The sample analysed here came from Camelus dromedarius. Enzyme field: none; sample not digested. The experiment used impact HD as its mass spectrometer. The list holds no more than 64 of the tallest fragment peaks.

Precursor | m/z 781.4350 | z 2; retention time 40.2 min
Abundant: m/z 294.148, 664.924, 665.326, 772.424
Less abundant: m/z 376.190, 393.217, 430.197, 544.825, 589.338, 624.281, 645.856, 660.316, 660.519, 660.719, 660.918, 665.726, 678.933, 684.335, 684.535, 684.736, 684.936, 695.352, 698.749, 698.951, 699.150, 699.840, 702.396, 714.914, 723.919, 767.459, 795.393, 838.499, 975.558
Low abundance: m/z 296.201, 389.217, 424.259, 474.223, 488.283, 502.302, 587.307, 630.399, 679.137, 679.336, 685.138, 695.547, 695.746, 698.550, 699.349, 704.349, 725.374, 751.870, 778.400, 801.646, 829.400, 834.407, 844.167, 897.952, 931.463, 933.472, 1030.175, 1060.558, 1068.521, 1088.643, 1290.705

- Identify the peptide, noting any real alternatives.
  SALSDLHAHKLRVD (prob. 0.99)

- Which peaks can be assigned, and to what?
    389.217 y3
  474.223 b5
  488.283 y8++
  502.302 y4
  544.825 y9++
  587.307 b6
  630.399 y5
  645.856 y11++
  702.396 y12++
  714.914 b13++
  767.459 y6
  772.424 p-H2O++
  838.499 y7
  975.558 y8
  1060.558 b10
  1088.643 y9
  1290.705 y11

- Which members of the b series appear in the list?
  b5, b6, b10 and b13.

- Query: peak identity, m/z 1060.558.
  The peak at m/z 1060.558 is b10: the first 10 residues (SALSDLHAHK), charge 1+.

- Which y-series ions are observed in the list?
  y3, y4, y5, y6, y7, y8, y9, y11 and y12.

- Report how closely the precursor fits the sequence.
  Theoretical m/z 781.4259; mass error +11.7 ppm.